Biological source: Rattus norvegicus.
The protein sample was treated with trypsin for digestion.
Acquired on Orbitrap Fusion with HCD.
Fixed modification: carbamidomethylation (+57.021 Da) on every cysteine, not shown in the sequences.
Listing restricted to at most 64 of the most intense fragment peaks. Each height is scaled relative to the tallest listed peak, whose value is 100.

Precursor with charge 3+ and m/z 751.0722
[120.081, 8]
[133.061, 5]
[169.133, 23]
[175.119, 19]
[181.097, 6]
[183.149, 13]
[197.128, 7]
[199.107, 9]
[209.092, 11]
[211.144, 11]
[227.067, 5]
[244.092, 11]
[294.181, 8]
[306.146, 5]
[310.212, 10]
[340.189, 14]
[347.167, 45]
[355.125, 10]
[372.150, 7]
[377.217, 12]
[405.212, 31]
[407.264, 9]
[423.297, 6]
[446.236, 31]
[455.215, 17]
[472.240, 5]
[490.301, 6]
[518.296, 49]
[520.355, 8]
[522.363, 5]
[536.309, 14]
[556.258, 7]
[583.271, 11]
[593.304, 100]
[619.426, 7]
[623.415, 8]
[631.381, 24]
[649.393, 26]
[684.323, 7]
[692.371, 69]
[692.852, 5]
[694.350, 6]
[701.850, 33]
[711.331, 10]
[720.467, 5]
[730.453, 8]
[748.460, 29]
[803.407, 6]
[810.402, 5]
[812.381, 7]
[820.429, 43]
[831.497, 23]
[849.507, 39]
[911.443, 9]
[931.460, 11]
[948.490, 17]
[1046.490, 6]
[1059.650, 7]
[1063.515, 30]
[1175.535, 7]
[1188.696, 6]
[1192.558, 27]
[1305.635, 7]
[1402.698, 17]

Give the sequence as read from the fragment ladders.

With m/z 751.0722 and charge 3+, the precursor has a neutral mass of 2250.195 Da.

Reading the y ions from the C-terminus, with water plus a proton (19.018) as the start:
y1 175.119: +156.101 = R
y3 347.167: +172.048 = a gap consistent with D + G
y4 446.236: +99.069 = V
y5 593.304: +147.068 = F
y6 692.371: +99.067 = V
y7 820.429: +128.058 = Q
y8 948.490: +128.061 = Q
y9 1063.515: +115.025 = D
y10 1192.558: +129.043 = E
y11 1305.635: +113.077 = L/I
y12 1402.698: +97.063 = P
MH+ minus the last y ion: 848.50 = unidentified residues

b ions, from the N-terminus, starting at a proton (1.007):
b? 536.309: +535.302 = unidentified residues
b? 649.393: +113.084 = L/I
b? 748.460: +99.067 = V
b? 849.507: +101.047 = T
b? 1059.650: +210.143 = a gap consistent with L/I + P
b? 1188.696: +129.046 = E

These singly charged ions give only part of the sequence: [535.302 Da]LVTPLEDQQVFV[172.048 Da]R. L = Leu or Ile.

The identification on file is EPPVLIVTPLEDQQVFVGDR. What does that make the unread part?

535.302 = EPPVL (calculated 535.301)
172.048 = GD (calculated 172.048)
Its calculated mass is 2250.190 Da, and the precursor gives 2250.195.

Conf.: confident
Ions assigned: imm F at 120.081, internal-PV-CO at 169.133, y1 at 175.119, internal-PL-CO at 183.149, internal-PV at 197.128, a2 at 199.107, b2-H2O at 209.092, internal-PL at 211.144, internal-DQ at 244.092, internal-PPV at 294.181, b3-H2O at 306.146, internal-PVL at 310.212, internal-PLE at 340.189, y3 at 347.167, internal-DQQ at 372.150, b4-H2O at 405.212, internal-PPVL at 407.264, internal-PVLI at 423.297, y4 at 446.236, internal-PLED at 455.215, b5-H2O at 518.296, internal-PVLIV at 522.363, b5 at 536.309, internal-PLEDQ at 583.271, y5 at 593.304, internal-PVLIVT at 623.415, b6-H2O at 631.381, b6 at 649.393, y6 at 692.371, y12-H2O²⁺ at 692.852, y12²⁺ at 701.850, internal-PLEDQQ at 711.331, a7 at 720.467, b7-H2O at 730.453, b7 at 748.460, y7-NH3 at 803.407, y7 at 820.429, b8-H2O at 831.497, b8 at 849.507, y8-NH3 at 931.460, y8 at 948.490, y9-NH3 at 1046.490, b10 at 1059.650, y9 at 1063.515, y10-NH3 at 1175.535, b11 at 1188.696, y10 at 1192.558, y11 at 1305.635, y12 at 1402.698